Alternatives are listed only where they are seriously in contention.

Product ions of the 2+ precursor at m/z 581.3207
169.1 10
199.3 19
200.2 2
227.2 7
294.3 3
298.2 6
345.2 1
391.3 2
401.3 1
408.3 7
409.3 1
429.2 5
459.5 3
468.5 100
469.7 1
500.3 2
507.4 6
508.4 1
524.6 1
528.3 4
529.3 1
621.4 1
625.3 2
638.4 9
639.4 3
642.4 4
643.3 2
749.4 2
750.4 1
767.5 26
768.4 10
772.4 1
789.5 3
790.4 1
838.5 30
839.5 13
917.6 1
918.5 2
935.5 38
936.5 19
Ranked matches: {"LLPAEMVNFK": "99%"}
Precursor error: +0.4 ppm
Bonds covered: 7 of 9
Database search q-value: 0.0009
Observed mass: 1160.627 Da
Order not fixed by the main ion series: F9-K10
Fragment ions:
169.1 10 n/a
199.3 19 a2+
200.2 2 n/a
227.2 7 b2+
294.3 3 y2+
298.2 6 n/a
345.2 1 n/a
391.3 2 n/a
401.3 1 n/a
408.3 7 y3+
409.3 1 y3+ isotope
429.2 5 n/a
459.5 3 y8-H2O++
468.5 100 y8++
469.7 1 n/a
500.3 2 n/a
507.4 6 y4+
508.4 1 y4+ isotope
524.6 1 n/a
528.3 4 n/a
529.3 1 n/a
621.4 1 n/a
625.3 2 n/a
638.4 9 y5+
639.4 3 y5+ isotope
642.4 4 n/a
643.3 2 n/a
749.4 2 y6-H2O+
750.4 1 n/a
767.5 26 y6+
768.4 10 y6+ isotope
772.4 1 n/a
789.5 3 n/a
790.4 1 n/a
838.5 30 y7+
839.5 13 y7+ isotope
917.6 1 n/a
918.5 2 n/a
935.5 38 y8+
936.5 19 y8+ isotope

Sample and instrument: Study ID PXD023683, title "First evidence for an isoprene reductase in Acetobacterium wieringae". Sample conditions: organism: enrichment culture (Acetobacterium wieringae and Comamonas sp.); material: cells; medium: H2/bicarbonate minimal medium; treatment: isoprene; time: 10 days. The protein sample was treated with trypsin for digestion. The peptide ions were fragmented by HCD; the mass spectrometer was Orbitrap Fusion Lumos. The fragment scans are low resolution (about ±0.5 m/z).